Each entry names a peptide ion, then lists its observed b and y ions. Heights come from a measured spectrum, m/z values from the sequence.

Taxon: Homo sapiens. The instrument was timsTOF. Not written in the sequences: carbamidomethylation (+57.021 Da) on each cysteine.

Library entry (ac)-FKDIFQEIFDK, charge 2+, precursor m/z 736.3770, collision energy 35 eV
262.140=65.7 y2
318.181=85.4 b2
409.208=67.1 y3
433.208=89.1 b3
522.292=55.5 y4
546.292=36.5 b4
651.335=40.1 y5
693.361=48.9 b5
779.393=44.5 y6
821.419=28.5 b6
926.462=59.1 y7
1039.546=61.3 y8
1063.546=70.1 b8
1154.573=100.0 y9
1282.668=45.3 y10

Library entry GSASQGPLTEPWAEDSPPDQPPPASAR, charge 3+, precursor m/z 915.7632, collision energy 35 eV
348.195=28.8 y7(2+)
431.188=27.9 b5
488.210=15.5 b6
501.278=13.1 y5
566.791=100.0 y11(2+)
598.331=14.0 y6
610.307=21.3 y12(2+)
695.383=33.4 y7
698.347=15.5 b8
767.860=16.9 y15(2+)
799.394=20.8 b9
823.442=9.7 y8
909.426=27.1 y17(2+)
928.437=31.2 b10
938.469=9.2 y9
973.948=20.8 y18(2+)
1024.471=8.0 y19(2+)
1025.490=9.9 b11
1035.522=21.8 y10
1129.540=22.5 y21(2+)
1132.575=21.3 y11
1158.051=31.5 y22(2+)
1211.569=8.0 b12
1219.607=17.7 y12
1282.606=7.5 b13
1334.634=14.5 y13
1411.649=9.4 b14
1613.708=14.5 b16

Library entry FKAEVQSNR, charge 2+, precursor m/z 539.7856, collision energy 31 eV
276.171=13.1 b2
289.162=9.3 y2
347.208=7.8 b3
376.194=11.2 y3
476.250=11.5 b4
504.252=21.0 y4
575.319=4.8 b5
603.321=18.3 y5
703.377=6.4 b6
732.363=23.8 y6
803.401=100.0 y7
931.496=10.4 y8

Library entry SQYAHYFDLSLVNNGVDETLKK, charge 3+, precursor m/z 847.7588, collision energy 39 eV
367.208=42.6 y6(2+)
379.161=41.6 b3
388.292=70.5 y3
449.198=41.1 b7(2+)
450.198=21.6 b4
489.340=52.6 y4
502.275=65.8 y9(2+)
506.712=70.5 b8(2+)
559.296=46.3 y10(2+)
563.254=58.4 b9(2+)
587.257=30.0 b5
606.770=60.5 b10(2+)
608.830=100.0 y11(2+)
618.382=19.5 y5
663.312=50.0 b11(2+)
665.372=56.3 y12(2+)
708.888=72.1 y13(2+)
712.846=37.4 b12(2+)
733.409=56.3 y6
750.321=20.0 b6
765.430=27.9 y14(2+)
769.867=32.6 b13(2+)
832.477=16.3 y7
855.400=51.6 b15(2+)
889.499=61.6 y8
897.389=18.4 b7
1003.542=20.5 y9
1012.416=21.1 b8
1046.539=42.6 y18(2+)
1082.058=47.4 y19(2+)
1117.585=32.1 y10
1125.500=24.2 b9
1163.589=45.8 y20(2+)
1212.532=52.6 b10
1216.653=31.6 y11
1325.616=40.5 b11
1329.737=25.8 y12
1424.684=24.2 b12

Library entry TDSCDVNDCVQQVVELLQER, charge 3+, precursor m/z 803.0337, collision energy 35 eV
394.219=63.6 y6(2+)
432.220=42.9 y3
545.304=19.0 y4
621.346=100.0 y10(2+)
658.388=42.9 y5
678.240=35.9 b6
787.431=46.2 y6
792.283=69.6 b7
886.499=65.8 y7
907.310=23.9 b8
985.568=25.5 y8
1067.340=54.9 b9
1113.626=26.1 y9
1166.409=35.9 b10
1241.685=41.3 y10
1294.467=28.3 b11

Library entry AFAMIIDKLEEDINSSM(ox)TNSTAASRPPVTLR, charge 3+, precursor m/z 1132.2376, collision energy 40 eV
421.190=21.0 b4
534.274=31.5 b5
647.359=30.3 b6
682.425=21.0 y6
762.385=32.7 b7
802.405=12.8 b14(2+)
852.939=34.3 y16(2+)
889.438=39.7 b16(2+)
953.476=24.1 y18(2+)
1003.565=15.2 b9
1010.018=31.1 y19(2+)
1067.531=23.7 y20(2+)
1132.053=32.7 y21(2+)
1132.607=100.0 b10
1164.540=39.7 b21(2+)
1196.574=31.1 y22(2+)
1255.712=25.7 y12
1261.650=23.4 b11
1374.677=20.2 y25(2+)
1376.677=19.5 b12
1617.838=14.4 y15

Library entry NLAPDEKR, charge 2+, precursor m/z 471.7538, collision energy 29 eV
228.134=9.9 b2
299.171=33.0 b3
303.214=13.4 y2
432.257=25.8 y3
547.283=50.0 y4
644.336=100.0 y5
715.373=87.1 y6
828.457=15.9 y7

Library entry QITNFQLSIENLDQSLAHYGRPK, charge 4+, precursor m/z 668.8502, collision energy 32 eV
244.166=33.6 y2
457.241=36.5 b4
457.288=70.5 y4
514.785=11.1 y9(2+)
578.815=34.8 y10(2+)
604.309=23.7 b5
620.352=22.5 y5
636.328=100.0 y11(2+)
692.870=29.8 y12(2+)
732.367=23.7 b6
749.892=17.0 y13(2+)
757.410=33.6 y6
814.413=46.5 y14(2+)
828.448=19.0 y7
845.452=13.5 b7
870.955=30.7 y15(2+)
914.471=17.5 y16(2+)
971.013=23.1 y17(2+)
1028.564=26.9 y9
1108.553=14.0 b19(2+)
1108.577=38.6 y19(2+)
1156.622=16.1 y10
1271.649=20.5 y11
1498.776=14.0 y13

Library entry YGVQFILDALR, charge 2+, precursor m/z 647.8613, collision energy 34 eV
221.092=40.6 b2
320.160=29.2 b3
359.240=30.6 y3
448.219=26.2 b4
474.267=42.4 y4
587.351=88.9 y5
595.287=29.2 b5
700.435=100.0 y6
708.372=27.3 b6
821.456=32.8 b7
847.504=91.9 y7
975.562=31.4 y8
1074.631=16.6 y9
1131.652=19.9 y10

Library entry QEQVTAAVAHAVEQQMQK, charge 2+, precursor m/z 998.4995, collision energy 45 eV
406.212=58.3 y3
662.329=82.3 y5
728.357=63.5 b7
791.372=39.6 y6
827.426=57.3 b8
961.477=46.9 y8
1035.522=100.0 b10
1098.536=80.2 y9
1106.559=45.8 b11
1268.642=74.0 y11
1339.679=75.0 y12
1511.764=88.5 y14

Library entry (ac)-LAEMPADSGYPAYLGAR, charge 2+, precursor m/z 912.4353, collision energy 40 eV
227.139=38.1 b2
303.178=54.4 y3
356.182=100.0 b3
416.262=24.2 y4
487.222=28.8 b4
579.325=40.5 y5
584.275=45.6 b5
747.415=53.0 y7
770.339=20.5 b7
910.478=31.2 y8
914.392=34.0 b9
967.500=68.4 y9
1054.532=27.9 y10
1169.559=50.7 y11
1337.648=21.9 y13
1468.689=23.3 y14
1597.732=14.0 y15